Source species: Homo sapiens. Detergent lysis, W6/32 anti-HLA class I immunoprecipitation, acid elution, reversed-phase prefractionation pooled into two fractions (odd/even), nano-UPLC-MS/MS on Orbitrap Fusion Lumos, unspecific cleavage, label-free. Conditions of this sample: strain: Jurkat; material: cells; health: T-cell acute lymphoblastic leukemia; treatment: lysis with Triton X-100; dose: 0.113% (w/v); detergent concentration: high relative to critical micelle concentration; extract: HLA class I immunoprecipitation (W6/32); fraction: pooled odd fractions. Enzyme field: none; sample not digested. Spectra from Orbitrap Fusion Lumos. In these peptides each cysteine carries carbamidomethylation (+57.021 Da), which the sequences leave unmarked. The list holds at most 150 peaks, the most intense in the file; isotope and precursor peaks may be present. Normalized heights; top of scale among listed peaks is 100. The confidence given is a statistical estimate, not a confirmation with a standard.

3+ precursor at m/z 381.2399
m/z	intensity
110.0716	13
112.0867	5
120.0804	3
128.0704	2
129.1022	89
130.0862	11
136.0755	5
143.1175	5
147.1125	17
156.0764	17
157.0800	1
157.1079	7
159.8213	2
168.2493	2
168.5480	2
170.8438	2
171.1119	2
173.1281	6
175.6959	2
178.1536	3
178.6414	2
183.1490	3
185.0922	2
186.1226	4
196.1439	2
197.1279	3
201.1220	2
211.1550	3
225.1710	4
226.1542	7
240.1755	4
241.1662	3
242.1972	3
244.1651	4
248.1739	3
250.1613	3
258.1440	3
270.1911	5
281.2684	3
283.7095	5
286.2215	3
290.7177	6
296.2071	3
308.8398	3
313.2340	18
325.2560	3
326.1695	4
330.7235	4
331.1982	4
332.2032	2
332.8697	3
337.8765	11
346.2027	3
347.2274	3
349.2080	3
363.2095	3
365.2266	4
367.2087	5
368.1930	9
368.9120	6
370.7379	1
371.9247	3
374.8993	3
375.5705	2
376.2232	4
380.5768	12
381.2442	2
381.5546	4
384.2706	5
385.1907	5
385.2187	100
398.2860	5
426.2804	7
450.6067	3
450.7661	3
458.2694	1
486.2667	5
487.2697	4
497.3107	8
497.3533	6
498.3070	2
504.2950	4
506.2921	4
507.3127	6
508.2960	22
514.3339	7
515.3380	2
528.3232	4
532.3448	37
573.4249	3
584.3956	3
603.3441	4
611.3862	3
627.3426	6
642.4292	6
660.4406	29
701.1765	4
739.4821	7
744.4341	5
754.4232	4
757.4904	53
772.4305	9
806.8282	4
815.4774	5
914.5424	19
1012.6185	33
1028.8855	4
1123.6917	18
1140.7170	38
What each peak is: 112.0867 is immonium R-NH3, 129.1022 is y1-H2O, 130.0862 is y1-NH3, 147.1125 is y1, 242.1972 is a2, 270.1911 is b2, 326.1695 is int LDP, 330.7235 is y6^2+, 347.2274 is y3, 367.2087 is b3-H2O, 368.1930 is b3-NH3, 370.7379 is y7-NH3^2+, 385.2187 is b3, 498.3070 is b9^2+, 514.3339 is y5-H2O, 515.3380 is y5-H2O 13C, 532.3448 is y5, 611.3862 is int PKGKSL, 642.4292 is y6-H2O, 660.4406 is y6, 739.4821 is y7-H2O, 757.4904 is y7
Best hit: RLDPKGKSLK, 0.99
PTMs: none
Calculated monoisotopic mass: 1140.6979 Da
Cleavages seen: 6 of 9
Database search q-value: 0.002
Order taken from the database: R1-L2, G6-K7, S8-L9